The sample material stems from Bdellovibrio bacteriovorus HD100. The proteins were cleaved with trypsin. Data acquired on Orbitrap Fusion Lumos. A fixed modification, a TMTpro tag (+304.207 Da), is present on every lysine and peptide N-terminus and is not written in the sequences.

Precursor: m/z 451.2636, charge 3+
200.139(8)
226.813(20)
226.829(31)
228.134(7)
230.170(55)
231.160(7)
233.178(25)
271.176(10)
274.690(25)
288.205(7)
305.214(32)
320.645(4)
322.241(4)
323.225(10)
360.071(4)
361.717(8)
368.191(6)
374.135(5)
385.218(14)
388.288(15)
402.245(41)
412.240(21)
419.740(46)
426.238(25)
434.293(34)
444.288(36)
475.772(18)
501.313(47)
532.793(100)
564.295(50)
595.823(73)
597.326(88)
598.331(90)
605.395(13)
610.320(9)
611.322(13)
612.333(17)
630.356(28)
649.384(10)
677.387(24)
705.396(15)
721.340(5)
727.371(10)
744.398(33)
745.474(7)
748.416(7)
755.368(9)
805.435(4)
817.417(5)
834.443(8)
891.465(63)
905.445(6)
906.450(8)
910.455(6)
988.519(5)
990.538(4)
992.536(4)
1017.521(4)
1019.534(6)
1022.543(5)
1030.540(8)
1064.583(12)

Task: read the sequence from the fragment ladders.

The neutral mass of the precursor (m/z 451.2636, 3+) is 1350.769 Da.

Reading the y ions from the C-terminus, with water plus a proton (19.018) as the start:
y2 288.205: +269.187 = a gap that fits L/I + R (order open)
y3 402.245: +114.040 = N
y4 501.313: +99.068 = V
y5 630.356: +129.043 = E
y6 744.398: +114.042 = N
y7 891.465: +147.067 = F
Taking the last y ion from MH+ leaves 460.31 = R with the terminal +304.21

These steps get as far as RFNEVN{269.187}, leaving the gaps open.

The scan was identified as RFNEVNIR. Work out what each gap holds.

IR accounts for the 269.187 gap (calc. 269.185).
Whole peptide: calculated 1350.769 Da, measured 1350.769.

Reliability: 0.99
What each peak is:
ion	m/z
y2	288.205
y3	402.245
y4	501.313
y5	630.356
y6	744.398
y7	891.465
b1^2	231.160
b3^2	361.717
b4^2	426.238
b5^2	475.772
b6	1064.583
b6^2	532.793
y2-17	271.176
y3-17	385.218
y6-17	727.371
b3-17	705.396
b4-17	834.443
cleaved tag	305.214